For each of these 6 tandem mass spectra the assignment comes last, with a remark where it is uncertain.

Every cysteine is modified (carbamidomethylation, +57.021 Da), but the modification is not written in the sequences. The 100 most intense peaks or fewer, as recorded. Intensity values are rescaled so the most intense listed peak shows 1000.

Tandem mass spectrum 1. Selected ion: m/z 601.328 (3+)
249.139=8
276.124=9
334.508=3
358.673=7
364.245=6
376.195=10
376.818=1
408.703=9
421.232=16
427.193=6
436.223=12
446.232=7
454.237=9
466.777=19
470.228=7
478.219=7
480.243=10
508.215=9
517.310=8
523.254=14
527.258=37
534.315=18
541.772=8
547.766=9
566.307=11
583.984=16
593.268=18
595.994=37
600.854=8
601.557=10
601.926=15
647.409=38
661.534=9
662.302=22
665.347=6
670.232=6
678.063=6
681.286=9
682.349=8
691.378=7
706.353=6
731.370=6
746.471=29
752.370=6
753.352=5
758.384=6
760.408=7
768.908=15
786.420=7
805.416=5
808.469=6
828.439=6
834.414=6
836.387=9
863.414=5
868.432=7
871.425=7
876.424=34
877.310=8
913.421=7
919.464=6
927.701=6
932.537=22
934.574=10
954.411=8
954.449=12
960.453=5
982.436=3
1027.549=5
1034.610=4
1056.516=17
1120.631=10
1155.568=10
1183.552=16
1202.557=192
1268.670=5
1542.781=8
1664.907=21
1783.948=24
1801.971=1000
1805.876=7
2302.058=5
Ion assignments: 421.232 [y3 +HHK] | 534.315 [y4 +L] | 647.409 [y5 +I] | 746.471 [y6 +V] | 932.537 [y7 +W] | 466.777 [y7++] | 517.310 [y8++ +T] | 1120.631 [y9 +S] | 768.908 [y12++ +DSK[hydroxyisobutyryl]] | 1664.907 [y13 +K] | 682.349 [b5] | 1056.516 [b8 +STW] | 1155.568 [b9 +V] | 1268.670 [b10 +I] | 691.378 [b11++ +L] | 828.439 [b13++ +HH] | 760.408 [y12-NH3++] | 249.139 [b2-NH3] | 752.370 [b6-NH3] | 376.195 [b6-H2O++] | 1801.971 [parent]
Call: HKDSK[hydroxyisobutyryl]STWVILHHK
Probability: 0.30
Alternative assignments: HK[hydroxyisobutyryl]DSKSTWVILHHK, 0.05
Precursor neutral mass: 1800.962 Da

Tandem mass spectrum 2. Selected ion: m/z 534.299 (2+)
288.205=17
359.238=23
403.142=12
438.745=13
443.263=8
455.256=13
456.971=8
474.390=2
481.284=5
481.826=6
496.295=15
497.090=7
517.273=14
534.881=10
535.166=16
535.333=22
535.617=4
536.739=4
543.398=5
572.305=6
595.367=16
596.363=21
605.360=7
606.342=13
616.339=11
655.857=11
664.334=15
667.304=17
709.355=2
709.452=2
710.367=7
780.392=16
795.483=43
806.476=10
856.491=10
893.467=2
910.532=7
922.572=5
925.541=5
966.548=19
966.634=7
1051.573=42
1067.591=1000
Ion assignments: 288.205 [y2 +IR] | 359.238 [y3 +A] | 496.295 [y4 +H] | 595.367 [y5 +V] | 795.483 [y6 +K[Lactyl]] | 966.548 [y8 +GN] | 572.305 [b5] | 709.355 [b6 +H] | 780.392 [b7 +A] | 893.467 [b8 +I] | 1067.591 [parent]
Call: TGNK[Lactyl]VHAIR
Probability: 0.40
Precursor neutral mass: 1066.583 Da

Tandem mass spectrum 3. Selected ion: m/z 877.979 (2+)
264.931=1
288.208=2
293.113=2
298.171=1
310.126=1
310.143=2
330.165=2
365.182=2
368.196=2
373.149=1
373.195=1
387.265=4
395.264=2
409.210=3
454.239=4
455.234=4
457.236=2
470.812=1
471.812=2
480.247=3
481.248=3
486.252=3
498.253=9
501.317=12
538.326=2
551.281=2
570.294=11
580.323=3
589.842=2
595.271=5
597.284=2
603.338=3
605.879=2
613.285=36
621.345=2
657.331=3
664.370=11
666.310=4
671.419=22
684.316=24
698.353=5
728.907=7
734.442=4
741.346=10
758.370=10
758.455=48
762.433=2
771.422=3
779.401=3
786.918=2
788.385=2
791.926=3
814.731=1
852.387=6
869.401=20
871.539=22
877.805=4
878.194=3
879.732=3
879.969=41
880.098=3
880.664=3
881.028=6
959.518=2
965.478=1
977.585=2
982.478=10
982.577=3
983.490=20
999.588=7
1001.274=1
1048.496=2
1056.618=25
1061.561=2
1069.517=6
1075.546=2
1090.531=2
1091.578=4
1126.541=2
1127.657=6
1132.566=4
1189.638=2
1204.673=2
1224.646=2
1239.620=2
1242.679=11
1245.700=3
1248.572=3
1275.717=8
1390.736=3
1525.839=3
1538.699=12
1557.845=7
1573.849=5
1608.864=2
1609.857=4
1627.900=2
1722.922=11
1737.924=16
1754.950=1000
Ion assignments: 409.210 [y3 +FDK] | 480.247 [y4 +A] | 551.281 [y5 +A] | 664.370 [y6 +L] | 779.401 [y7 +D] | 762.433 [b6] | 1091.578 [b8 +K[hydroxyisobutyryl]D] | 1204.673 [b9 +L] | 1275.717 [b10 +A] | 1608.864 [b13 +AFD] | 959.518 [b7-NH3] | 1754.950 [parent]
Call: FTRPLFK[hydroxyisobutyryl]DLAAFDK
Probability: 0.20
Alternative assignments: FTRPLFKDLAAFDK[hydroxyisobutyryl], 0.15
Precursor neutral mass: 1753.943 Da

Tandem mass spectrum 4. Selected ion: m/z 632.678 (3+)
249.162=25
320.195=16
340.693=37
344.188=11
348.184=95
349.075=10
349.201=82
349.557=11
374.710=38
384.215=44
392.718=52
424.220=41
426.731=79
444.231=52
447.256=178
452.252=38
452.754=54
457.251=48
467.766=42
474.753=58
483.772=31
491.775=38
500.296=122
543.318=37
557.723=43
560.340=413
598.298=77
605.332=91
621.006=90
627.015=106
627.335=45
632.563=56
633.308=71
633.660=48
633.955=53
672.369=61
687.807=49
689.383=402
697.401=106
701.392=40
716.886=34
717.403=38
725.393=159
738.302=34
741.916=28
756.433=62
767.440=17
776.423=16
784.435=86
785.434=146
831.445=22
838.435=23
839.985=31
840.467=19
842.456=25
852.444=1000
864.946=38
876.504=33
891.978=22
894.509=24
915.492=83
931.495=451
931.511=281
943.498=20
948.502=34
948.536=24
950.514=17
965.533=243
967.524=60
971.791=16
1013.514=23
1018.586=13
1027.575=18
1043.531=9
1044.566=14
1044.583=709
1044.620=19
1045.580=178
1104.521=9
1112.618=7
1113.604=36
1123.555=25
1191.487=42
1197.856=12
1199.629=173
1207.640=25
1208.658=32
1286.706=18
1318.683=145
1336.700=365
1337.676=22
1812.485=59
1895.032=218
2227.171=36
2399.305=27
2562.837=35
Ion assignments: 348.184 [y3 +SNK] | 447.256 [y4 +V] | 560.340 [y5 +I] | 689.383 [y6 +E] | 852.444 [y7 +Y] | 426.731 [y7++] | 965.533 [y8 +L] | 1112.618 [y9 +F] | 1199.629 [y10 +S] | 697.401 [b6] | 349.201 [b6++] | 784.435 [b7 +S] | 392.718 [b7++] | 931.495 [b8 +F] | 1044.583 [b9 +L] | 1207.640 [b10 +Y] | 1336.700 [b11 +E] | 725.393 [b12++ +I] | 543.318 [y5-NH3] | 672.369 [y6-NH3] | 948.502 [y8-NH3] | 474.753 [y8-NH3++] | 340.693 [b6-NH3++] | 457.251 [b8-H2O++] | 1027.575 [b9-NH3] | 1318.683 [b11-H2O] | 716.886 [b12-NH3++] | 756.433 [a7] | 627.015 [parent-NH3+++] | 424.220 [FLY internal] | 1045.580 [b9 isotope]
Call: GRPATK[hydroxyisobutyryl]SFLYEIVSNK
Probability: 0.90
Theoretical neutral mass: 1895.0153 Da
Explained intensity: 66%
Bonds covered: 8 of 15
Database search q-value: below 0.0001
Precursor neutral mass: 1895.012 Da
Stretches of unproven order: G1-K6, S14-K16

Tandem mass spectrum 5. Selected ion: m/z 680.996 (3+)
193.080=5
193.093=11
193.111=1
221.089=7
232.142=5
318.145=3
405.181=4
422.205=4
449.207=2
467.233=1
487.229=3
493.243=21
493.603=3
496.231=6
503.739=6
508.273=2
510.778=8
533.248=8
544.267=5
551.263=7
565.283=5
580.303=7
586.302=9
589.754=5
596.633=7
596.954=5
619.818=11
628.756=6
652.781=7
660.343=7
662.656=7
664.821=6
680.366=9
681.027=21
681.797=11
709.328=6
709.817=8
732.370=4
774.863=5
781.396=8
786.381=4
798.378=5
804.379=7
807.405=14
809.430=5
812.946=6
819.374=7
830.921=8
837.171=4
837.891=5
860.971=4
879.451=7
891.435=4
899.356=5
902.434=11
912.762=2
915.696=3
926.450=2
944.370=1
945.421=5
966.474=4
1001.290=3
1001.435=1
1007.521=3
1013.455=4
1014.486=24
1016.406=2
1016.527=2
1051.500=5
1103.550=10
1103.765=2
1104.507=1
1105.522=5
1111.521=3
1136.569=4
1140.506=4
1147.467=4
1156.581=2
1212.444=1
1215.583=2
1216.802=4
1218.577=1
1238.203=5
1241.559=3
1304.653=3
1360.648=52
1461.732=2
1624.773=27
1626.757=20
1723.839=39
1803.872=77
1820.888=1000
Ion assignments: 422.205 [y3 +M[Oxidation]QK] | 493.243 [y4 +A] | 807.405 [y7 +SNI] | 1007.521 [y8 +K[Lactyl]] | 1136.569 [y9 +E] | 1624.773 [y13] | 1723.839 [y14 +V] | 1820.888 [y15 +P] | 221.089 [b2 +GY] | 318.145 [b3 +P] | 774.863 [b13++] | 405.181 [y3-NH3] | 1803.872 [y15-NH3] | 902.434 [y15-NH3++] | 709.328 [b12-H2O++] | 709.817 [b12-NH3++] | 487.229 [VYSH internal]
Call: GYPVYSHTEK[Lactyl]SNIAM[Oxidation]QK
Probability: 0.40
Precursor neutral mass: 2039.966 Da

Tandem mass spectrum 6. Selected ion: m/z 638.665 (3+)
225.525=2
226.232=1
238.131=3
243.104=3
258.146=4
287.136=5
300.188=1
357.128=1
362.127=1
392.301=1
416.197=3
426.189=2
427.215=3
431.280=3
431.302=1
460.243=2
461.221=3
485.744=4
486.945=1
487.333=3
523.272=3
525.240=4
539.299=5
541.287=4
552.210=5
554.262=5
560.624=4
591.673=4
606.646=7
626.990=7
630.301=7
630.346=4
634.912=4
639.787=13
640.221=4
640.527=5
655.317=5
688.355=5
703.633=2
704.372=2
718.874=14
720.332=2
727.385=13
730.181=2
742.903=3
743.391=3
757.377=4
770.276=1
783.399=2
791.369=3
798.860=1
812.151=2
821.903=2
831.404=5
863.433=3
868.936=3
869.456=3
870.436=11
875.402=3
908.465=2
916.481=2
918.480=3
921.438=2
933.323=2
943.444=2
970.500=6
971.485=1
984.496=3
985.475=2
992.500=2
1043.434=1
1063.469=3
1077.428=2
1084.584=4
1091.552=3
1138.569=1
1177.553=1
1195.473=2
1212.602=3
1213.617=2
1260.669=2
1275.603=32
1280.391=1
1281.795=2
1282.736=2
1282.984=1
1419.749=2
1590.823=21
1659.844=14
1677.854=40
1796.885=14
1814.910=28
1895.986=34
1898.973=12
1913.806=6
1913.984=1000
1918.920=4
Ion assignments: 1260.669 [y10] | 1590.823 [y13 +CLG] | 1677.854 [y14 +S] | 1814.910 [y15 +H] | 870.436 [b15++] | 1659.844 [y14-H2O] | 1796.885 [y15-H2O] | 1913.984 [parent]
Call: VHSCLGRNCKLATELR
Probability: 0.75
Precursor neutral mass: 1912.973 Da

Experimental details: The sample originates from Mus musculus. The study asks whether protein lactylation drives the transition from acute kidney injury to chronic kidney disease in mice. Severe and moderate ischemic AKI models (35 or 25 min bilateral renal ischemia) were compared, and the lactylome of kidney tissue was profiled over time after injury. Protein cleavage by trypsin. Source instrument: timsTOF Pro. These are deconvoluted peaks, so an ion of higher charge, the precursor included, can appear at its 1+ m/z.